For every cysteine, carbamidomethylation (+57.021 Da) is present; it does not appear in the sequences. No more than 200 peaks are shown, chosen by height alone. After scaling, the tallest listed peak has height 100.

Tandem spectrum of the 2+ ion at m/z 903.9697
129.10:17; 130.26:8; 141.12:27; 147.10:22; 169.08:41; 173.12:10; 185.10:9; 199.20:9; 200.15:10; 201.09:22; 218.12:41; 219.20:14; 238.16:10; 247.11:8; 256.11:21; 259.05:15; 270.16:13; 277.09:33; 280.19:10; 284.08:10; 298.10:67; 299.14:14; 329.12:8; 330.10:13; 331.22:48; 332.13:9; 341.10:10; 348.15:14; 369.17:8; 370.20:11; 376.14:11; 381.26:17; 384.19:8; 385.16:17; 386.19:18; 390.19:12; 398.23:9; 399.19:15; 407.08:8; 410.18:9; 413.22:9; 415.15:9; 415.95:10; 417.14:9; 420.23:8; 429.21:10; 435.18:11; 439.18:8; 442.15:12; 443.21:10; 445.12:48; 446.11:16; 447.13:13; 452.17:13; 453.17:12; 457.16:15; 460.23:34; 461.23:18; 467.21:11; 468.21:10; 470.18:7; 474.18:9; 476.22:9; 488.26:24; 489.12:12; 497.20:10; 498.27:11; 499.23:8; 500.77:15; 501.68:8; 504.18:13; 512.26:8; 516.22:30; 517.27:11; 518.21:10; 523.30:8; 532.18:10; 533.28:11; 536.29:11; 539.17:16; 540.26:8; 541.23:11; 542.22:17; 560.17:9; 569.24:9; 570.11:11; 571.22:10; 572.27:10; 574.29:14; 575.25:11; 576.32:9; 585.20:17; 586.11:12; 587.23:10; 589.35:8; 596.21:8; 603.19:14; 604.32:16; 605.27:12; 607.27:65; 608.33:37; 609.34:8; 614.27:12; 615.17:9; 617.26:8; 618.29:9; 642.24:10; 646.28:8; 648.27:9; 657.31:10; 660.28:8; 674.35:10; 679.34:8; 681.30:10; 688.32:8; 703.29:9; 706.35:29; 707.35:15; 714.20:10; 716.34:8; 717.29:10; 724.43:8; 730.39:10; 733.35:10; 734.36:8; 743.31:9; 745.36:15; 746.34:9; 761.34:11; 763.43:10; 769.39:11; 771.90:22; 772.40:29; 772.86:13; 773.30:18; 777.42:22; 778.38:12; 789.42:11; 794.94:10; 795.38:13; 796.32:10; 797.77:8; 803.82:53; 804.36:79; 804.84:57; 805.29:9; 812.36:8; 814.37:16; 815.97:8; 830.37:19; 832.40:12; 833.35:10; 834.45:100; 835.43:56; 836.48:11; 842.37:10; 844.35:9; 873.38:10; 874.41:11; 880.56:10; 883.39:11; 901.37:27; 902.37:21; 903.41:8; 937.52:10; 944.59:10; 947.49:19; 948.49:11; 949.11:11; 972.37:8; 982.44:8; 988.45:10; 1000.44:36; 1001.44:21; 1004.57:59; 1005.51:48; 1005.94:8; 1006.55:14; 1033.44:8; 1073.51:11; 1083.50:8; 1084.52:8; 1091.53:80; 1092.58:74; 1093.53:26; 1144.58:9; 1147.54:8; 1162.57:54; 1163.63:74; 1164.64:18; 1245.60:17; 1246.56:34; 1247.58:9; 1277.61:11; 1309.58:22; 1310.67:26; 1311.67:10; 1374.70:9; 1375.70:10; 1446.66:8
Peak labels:
129.10	y1-H2O
147.10	y1
173.12	a2
201.09	b2
218.12	y2
270.16	a3
280.19	b3-H2O
298.10	b3
331.22	y3
369.17	b4
460.23	y4
470.18	a5
498.27	b5
589.35	y5-H2O
607.27	y5
617.26	a6
706.35	y6
707.35	y6 13C
716.34	b7
777.42	y7
778.38	y7 13C
804.36	y16^2
834.45	y8
835.43	y8 13C
842.37	b9-H2O
947.49	y9
948.49	y9 13C
1004.57	y10
1073.51	y11-H2O or a12
1083.50	b12-H2O
1091.53	y11
1162.57	y12
1309.58	y13
Top hit: ISPAEM[+15.9949]ASGLGAVFELAK (confident)
Formula: C80H131N19O26S
Bond coverage: 16 of 17
Source protein: Transaldolase (tal, Q119R0)
Organism: Trichodesmium erythraeum

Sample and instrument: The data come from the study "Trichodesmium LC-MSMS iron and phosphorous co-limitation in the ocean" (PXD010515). This sample is of Trichodesmium erythraeum IMS101 origin. Sample conditions: strain: IMS101. Cleaved with trypsin. The mass spectrometer used for acquisition was Orbitrap Fusion. Expect fragment mass errors of up to 0.5 m/z.